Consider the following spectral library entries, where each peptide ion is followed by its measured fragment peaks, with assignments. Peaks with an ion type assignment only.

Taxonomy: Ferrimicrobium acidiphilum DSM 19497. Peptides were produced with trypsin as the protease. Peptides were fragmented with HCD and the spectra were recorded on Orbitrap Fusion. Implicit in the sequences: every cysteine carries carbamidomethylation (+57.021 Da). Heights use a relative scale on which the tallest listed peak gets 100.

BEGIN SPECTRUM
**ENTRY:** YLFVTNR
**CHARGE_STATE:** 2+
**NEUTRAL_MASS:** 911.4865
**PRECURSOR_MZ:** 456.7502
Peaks
mz 636.348; y 100; id y5+
mz 249.160; y 48; id a2+
mz 136.076; y 32; id immonium Y
mz 489.280; y 19; id y4+
mz 390.210; y 11; id y3+
mz 277.156; y 10; id b2+
mz 749.431; y 8; id y6+
mz 120.081; y 5; id immonium F
mz 175.119; y 5; id y1+
END SPECTRUM
ID confidence: confident, 99%

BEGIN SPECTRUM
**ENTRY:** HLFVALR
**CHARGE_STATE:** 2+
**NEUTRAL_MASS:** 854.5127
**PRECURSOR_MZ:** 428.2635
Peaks
mz 605.380; y 100; id y5+
mz 718.463; y 61; id y6+
mz 223.156; y 48; id a2+
mz 110.071; y 40; id immonium H
mz 251.151; y 38; id b2+
mz 175.120; y 13; id y1+
mz 458.310; y 11; id y4+
mz 419.262; y 7; id p-H2O++
mz 120.081; y 6; id immonium F
END SPECTRUM
ID confidence: confident, 99%

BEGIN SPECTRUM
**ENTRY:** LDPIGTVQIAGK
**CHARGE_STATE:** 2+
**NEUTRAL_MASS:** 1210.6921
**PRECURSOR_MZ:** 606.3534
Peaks
mz 492.298; y 100; id y10++
mz 773.452; y 63; id y8+
mz 183.148; y 18; id int PI-CO
mz 983.590; y 17; id y10+
mz 886.537; y 13; id y9+
mz 483.292; y 10; id y10-H2O++
mz 211.144; y 9; id int PI
mz 326.170; y 7; id b3+
mz 716.430; y 7; id y7+
mz 201.122; y 6; id a2+
mz 549.810; y 6; id y11++
mz 229.117; y 5; id b2+
mz 615.383; y 3; id y6+
mz 204.133; y 3; id y2+
mz 755.446; y 3; id y8-H2O+
mz 275.172; y 3; id y3+
mz 388.254; y 3; id y4+
mz 268.166; y 2; id int PIG
mz 147.112; y 2; id y1+
mz 516.314; y 2; id y5+
mz 228.134; y 2; id int VQ
mz 341.218; y 2; id int VQI
mz 468.279; y 1; id int PIGTV
END SPECTRUM
ID confidence: confident, 99%

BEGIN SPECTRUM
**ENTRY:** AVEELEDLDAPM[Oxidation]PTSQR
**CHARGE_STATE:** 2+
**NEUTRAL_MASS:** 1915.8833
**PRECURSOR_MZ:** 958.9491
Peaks
mz 832.400; y 100; id y7+
mz 1018.463; y 69; id y9+
mz 903.435; y 54; id y8+
mz 588.311; y 53; id y5+
mz 768.396; y 41; id y7-CH4SO+
mz 1246.573; y 38; id y11+
mz 1375.613; y 38; id y12+
mz 954.464; y 34; id y9-CH4SO+
mz 1311.617; y 31; id y12-CH4SO+
mz 839.436; y 28; id y8-CH4SO+
mz 429.197; y 27; id b4+
mz 1182.576; y 21; id y11-CH4SO+
mz 1131.546; y 20; id y10+
mz 786.351; y 18; id b7+
mz 1067.543; y 14; id y10-CH4SO+
mz 259.092; y 13; id int EE
mz 542.282; y 13; id b5+
mz 390.211; y 12; id y3+
mz 300.155; y 11; id b3+
mz 171.113; y 11; id b2+
mz 358.162; y 10; id int VEE
mz 372.176; y 10; id int EEL
mz 1488.692; y 10; id y13+
mz 671.326; y 9; id b6+
mz 899.435; y 8; id b8+
mz 1014.459; y 6; id b9+
mz 354.165; y 6; id int EEL-H2O
mz 735.350; y 6; id y6+
mz 524.276; y 6; id b5-H2O+
mz 1085.508; y 5; id b10+
mz 881.424; y 4; id b8-H2O+
mz 303.180; y 4; id y2+
mz 175.120; y 3; id y1+
mz 243.133; y 3; id int EL
END SPECTRUM
ID confidence: confident, 99%